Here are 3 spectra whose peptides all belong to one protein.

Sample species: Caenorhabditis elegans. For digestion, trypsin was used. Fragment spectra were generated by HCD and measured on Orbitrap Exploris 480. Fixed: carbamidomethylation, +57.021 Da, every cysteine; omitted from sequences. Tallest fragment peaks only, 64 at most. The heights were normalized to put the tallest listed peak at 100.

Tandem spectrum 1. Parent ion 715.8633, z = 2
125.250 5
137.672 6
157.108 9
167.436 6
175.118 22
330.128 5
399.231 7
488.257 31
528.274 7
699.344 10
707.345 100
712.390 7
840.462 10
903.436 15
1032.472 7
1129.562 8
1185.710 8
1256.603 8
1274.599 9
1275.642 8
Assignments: 157.108 (y1-H2O); 175.118 (y1); 330.128 (internal EEA); 399.231 (b3); 528.274 (b4); 707.345 (prec-NH3²⁺); 712.390 (b6); 840.462 (b7); 903.436 (y7); 1032.472 (y8); 1256.603 (b10); 1274.599 (y10)
Suggested sequence: RLEEALQCQQR (secure, 99%)

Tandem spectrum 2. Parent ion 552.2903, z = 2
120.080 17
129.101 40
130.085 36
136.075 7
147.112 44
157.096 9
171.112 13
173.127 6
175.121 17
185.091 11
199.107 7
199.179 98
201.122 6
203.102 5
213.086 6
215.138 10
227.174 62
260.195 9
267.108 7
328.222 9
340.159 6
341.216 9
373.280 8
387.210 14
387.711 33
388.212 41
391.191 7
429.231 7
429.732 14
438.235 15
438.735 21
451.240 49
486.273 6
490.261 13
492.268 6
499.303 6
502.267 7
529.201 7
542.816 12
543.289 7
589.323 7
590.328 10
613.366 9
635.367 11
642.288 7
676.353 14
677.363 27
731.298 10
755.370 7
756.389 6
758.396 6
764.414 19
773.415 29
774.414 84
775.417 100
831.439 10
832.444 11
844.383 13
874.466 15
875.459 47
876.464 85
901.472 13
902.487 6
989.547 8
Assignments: 120.080 (imm(F)); 129.101 (y1-H2O); 130.085 (y1-NH3); 147.112 (y1); 185.091 (b2-H2O); 203.102 (b2); 260.195 (y2); 340.159 (b3); 373.280 (y3); 451.240 (y7²⁺); 529.201 (internal HEFD); 635.367 (y5); 731.298 (b6); 764.414 (y6); 844.383 (b7); 901.472 (y7)
Suggested sequence: TTHEFDLLK (secure, 99%)

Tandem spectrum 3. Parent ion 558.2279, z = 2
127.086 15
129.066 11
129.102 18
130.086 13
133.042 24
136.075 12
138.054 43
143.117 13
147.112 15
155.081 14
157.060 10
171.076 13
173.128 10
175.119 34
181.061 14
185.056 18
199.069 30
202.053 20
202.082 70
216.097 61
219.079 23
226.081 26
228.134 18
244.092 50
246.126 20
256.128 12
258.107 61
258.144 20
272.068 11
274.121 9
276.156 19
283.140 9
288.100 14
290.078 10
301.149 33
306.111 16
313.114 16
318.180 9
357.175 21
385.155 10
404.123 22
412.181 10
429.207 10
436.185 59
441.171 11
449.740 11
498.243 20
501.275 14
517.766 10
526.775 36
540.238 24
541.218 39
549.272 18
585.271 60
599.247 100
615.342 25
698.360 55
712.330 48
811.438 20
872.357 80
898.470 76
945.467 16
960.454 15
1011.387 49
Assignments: 129.102 (y1-H2O); 130.086 (y1-NH3); 133.042 (imm(C(cam))); 136.075 (imm(Y)); 147.112 (y1); 216.097 (a2); 226.081 (b2-H2O); 244.092 (b2); 258.144 (y2-H2O); 276.156 (y2); 404.123 (b3); 436.185 (y3); 599.247 (y4); 712.330 (y5); 872.357 (y6)
Suggested sequence: NECIYCEK (secure, 99%)

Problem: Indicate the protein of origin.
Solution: Zinc finger protein ztf-7 (ztf-7, Q20448).

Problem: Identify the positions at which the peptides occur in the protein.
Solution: RLEEALQCQQR (286-296), NECIYCEK (356-363), TTHEFDLLK (468-476).

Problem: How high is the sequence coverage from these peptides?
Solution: 28 of 614 residues, which is 5%.